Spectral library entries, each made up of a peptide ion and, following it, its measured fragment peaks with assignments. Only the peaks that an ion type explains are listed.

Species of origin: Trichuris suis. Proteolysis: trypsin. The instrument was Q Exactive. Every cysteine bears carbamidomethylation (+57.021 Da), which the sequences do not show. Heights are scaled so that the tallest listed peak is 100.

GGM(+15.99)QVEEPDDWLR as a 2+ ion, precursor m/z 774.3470
159.092 (I=26) imm(W)
175.119 (I=43) y1
262.086 (I=32) b3
288.203 (I=13) y2
390.145 (I=21) b4
474.283 (I=44) y3
589.310 (I=35) y4
801.389 (I=100) y6
912.426 (I=10) y7-H2O
930.431 (I=40) y7
1041.464 (I=23) y8-H2O
1059.475 (I=91) y8
1158.544 (I=33) y9
1269.573 (I=11) y10-NH3
Confidence: high